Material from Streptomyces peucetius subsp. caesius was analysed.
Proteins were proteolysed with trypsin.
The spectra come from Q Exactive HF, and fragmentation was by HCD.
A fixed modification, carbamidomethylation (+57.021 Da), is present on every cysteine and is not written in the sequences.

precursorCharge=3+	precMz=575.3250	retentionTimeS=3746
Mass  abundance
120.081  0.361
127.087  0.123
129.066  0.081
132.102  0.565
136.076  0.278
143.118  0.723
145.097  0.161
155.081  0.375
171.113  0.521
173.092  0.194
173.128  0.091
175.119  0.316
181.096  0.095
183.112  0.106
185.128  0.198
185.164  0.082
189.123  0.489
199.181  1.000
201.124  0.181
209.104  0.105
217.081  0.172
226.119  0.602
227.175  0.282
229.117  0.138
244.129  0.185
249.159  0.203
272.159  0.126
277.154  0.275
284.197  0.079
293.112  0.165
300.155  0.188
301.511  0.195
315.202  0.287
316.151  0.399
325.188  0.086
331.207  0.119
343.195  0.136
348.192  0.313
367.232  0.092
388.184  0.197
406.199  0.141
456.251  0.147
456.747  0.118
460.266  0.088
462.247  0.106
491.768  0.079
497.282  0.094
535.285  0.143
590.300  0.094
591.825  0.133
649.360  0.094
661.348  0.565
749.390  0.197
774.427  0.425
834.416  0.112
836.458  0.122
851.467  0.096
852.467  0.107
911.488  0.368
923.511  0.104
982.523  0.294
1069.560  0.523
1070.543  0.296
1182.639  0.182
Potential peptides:
* LLSDILSAHLAQMGVR (99%)
PTMs: none | Chemical formula: C75H130N22O22S | Calculated mass: 1722.9451 Da | Precursor error: +4.7 ppm | Matched intensity: 37% | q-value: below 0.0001
Peak labels: 175.119 = y1, 199.181 = a2, 227.175 = b2, 272.159 = int. LSA, 316.151 = int. LSD, 331.207 = y3, 456.251 = y8 2+, 462.247 = y4, 491.768 = y9 2+, 535.285 = y10 2+, 590.300 = y5, 591.825 = y11 2+, 661.348 = y6, 749.390 = y14 2+, 774.427 = y7, 911.488 = y8, 982.523 = y9, 1069.560 = y10, 1182.639 = y11